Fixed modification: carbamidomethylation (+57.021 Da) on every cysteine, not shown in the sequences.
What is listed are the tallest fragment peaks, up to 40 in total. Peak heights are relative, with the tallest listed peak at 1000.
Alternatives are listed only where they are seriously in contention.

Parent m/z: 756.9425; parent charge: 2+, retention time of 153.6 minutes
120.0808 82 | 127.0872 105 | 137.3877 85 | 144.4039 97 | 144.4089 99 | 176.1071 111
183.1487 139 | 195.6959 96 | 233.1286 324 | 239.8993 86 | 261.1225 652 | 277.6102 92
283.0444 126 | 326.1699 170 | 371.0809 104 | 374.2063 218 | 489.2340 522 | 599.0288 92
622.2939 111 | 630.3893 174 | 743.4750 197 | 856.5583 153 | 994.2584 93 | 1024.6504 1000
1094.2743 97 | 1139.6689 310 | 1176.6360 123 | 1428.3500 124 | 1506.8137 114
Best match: GVNFAPALIRLWR, good
Error: -1.4 ppm
Share of listed intensity explained: 28%
Bond coverage: 4 of 12
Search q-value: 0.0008
Organism: Sparus aurata
Observed mass: 1511.870 Da
Labelled peaks:
120.0808 82 "immonium F" | 127.0872 105 "?" | 137.3877 85 "?" | 144.4039 97 "?" | 144.4089 99 "?" | 176.1071 111 "?"
183.1487 139 "?" | 195.6959 96 "?" | 233.1286 324 "?" | 239.8993 86 "?" | 261.1225 652 "?" | 277.6102 92 "?"
283.0444 126 "?" | 326.1699 170 "?" | 371.0809 104 "?" | 374.2063 218 "?" | 489.2340 522 "?" | 599.0288 92 "?"
622.2939 111 "?" | 630.3893 174 "y4+" | 743.4750 197 "y5+" | 856.5583 153 "y6+" | 994.2584 93 "?" | 1024.6504 1000 "y8+"
1094.2743 97 "?" | 1139.6689 310 "?" | 1176.6360 123 "?" | 1428.3500 124 "?" | 1506.8137 114 "?"

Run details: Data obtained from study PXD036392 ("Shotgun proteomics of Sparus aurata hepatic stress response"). The sample analysed here came from Sparus aurata. Experimental condition: material: liver; trial: net handling; time: 45 days. The protein sample was treated with trypsin for digestion. Data were collected on Q Exactive.